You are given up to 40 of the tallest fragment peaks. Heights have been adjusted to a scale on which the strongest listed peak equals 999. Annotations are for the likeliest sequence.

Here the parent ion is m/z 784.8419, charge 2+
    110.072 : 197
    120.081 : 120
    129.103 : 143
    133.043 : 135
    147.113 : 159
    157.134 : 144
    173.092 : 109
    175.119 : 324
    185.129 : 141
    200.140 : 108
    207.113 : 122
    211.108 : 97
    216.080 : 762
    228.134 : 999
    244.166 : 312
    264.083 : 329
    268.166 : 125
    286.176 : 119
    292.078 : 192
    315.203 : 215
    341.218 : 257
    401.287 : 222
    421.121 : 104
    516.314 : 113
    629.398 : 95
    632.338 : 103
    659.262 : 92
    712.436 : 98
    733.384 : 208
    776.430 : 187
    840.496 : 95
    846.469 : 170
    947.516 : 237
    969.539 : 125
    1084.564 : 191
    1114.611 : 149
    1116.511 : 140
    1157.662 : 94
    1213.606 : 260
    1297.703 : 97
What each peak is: 133.043 [a1], 175.119 [y1], 264.083 [a2], 292.078 [b2], 401.287 [y3], 421.121 [b3], 516.314 [y4], 629.398 [y5], 712.436 [y6-CH4SO], 776.430 [y6], 840.496 [y7-CH4SO], 969.539 [y8-CH4SO], 1084.564 [y9-CH4SO], 1213.606 [y10-CH4SO]
Best match: C[Carbamidomethyl]MEDEQM[Oxidation]LDLIR (high)
Molecular formula: C62H105N17O24S3
Theoretical neutral mass: 1567.6681 Da
Precursor error: +0.8 ppm
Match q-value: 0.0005

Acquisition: Species in the dataset: Spodoptera frugiperda and Trichoplusia ni. Cell pellets lysed by sonication in RapiGest, reduced/alkylated, TCA precipitated, LysC/trypsin digested, HLB desalted, offline high-pH RP fractionation into 10 pooled fractions; nanoLC-MS/MS DDA HCD on Orbitrap Fusion Lumos. Sample conditions: strain: Sf21; material: cells; extract: tryptic peptides, high pH reversed-phase prefractionated; method: MaxQuant Andromeda peak list, HCD FTMS. Digested with trypsin. Peaks come from MaxQuant's processed lists, in which most multiply charged fragments are given as 1+.